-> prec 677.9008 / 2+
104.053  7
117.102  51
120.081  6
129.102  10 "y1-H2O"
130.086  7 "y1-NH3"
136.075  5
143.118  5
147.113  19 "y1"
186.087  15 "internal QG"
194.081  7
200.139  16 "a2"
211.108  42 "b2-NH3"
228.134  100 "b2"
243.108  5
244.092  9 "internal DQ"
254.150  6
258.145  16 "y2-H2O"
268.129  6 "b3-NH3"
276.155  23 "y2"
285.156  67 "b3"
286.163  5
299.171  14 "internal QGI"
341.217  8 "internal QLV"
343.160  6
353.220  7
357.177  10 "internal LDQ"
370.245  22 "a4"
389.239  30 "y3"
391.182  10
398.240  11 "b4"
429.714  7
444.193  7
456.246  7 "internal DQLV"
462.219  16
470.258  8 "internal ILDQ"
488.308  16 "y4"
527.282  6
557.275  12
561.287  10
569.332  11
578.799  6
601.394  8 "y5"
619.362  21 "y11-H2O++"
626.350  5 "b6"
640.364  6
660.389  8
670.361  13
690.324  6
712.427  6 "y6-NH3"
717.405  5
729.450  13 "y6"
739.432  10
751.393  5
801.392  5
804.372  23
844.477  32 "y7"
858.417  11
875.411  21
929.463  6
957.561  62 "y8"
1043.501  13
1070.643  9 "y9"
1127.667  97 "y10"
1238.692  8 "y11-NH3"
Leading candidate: VQGILDQLVLEK
Confidence: 0.99
Runners-up: none
Matched intensity: 69% | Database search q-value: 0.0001 | Source protein: Bleomycin hydrolase (PSYICH_LOCUS9097, A0A9P0CQS6) | Species: Psylliodes chrysocephalus

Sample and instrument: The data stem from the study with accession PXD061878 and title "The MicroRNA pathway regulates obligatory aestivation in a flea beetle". Sampled organism(s): Psylliodes chrysocephalus. Digested with trypsin. Fragmentation: HCD; instrument: Q Exactive.